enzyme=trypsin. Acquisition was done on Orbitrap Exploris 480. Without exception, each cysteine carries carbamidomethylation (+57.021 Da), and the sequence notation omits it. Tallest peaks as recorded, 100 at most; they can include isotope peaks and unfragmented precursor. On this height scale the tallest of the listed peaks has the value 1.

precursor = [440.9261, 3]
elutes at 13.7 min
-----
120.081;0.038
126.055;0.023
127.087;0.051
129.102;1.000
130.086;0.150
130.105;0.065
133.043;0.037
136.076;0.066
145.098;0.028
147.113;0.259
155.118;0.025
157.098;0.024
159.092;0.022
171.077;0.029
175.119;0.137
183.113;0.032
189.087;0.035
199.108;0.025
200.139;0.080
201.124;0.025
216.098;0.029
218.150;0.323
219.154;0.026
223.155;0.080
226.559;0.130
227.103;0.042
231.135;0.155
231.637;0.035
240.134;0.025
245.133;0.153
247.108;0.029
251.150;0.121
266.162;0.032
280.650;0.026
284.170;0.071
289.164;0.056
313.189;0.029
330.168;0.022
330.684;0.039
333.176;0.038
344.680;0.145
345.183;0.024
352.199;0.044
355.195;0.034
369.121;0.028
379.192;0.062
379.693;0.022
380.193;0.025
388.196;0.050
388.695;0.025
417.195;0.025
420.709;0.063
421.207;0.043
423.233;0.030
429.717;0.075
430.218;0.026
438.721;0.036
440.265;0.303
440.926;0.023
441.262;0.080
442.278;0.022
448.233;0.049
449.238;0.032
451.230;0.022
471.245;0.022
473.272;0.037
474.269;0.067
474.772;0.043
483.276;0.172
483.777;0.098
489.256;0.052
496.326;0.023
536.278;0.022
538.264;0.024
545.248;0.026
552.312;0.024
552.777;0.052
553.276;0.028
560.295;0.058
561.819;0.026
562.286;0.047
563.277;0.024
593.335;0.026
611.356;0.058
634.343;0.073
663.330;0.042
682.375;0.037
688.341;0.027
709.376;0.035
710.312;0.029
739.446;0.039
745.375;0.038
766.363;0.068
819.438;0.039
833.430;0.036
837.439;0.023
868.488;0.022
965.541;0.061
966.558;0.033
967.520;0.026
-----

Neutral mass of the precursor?
(m/z − 1.00728) × 3 = 1319.756 Da.

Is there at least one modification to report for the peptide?
No.

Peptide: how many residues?
Length: 12 residues.

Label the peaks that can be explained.
129.10	y1-H2O
147.11	y1
483.28	y8^2
130.09	y1-NH3
483.78	y8^2 iso1
200.14	b2
284.17	y2
474.27	y8-H2O^2
130.11	y1-H2O iso1
965.54	y8
611.36	y5
474.77	y8-H2O^2 iso1
739.45	y6
183.11	b2-NH3
266.16	y2-H2O
593.34	y5-H2O
240.13	b3-NH3
552.31	y10-H2O^2
440.93	prec^3
496.33	y4
868.49	y7

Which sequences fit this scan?
AKGVPEKDVIHK - confident, 99%

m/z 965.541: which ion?
m/z 965.541, ion y8, the last 8 residues (PEKDVIHK), charge 1+.

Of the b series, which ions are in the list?
b2.

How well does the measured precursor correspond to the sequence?
The theoretical value, m/z 440.9260, yields a relative error of +0.3 ppm.

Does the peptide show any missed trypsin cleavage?
Yes; the enzyme missed 2, after K2 and K7.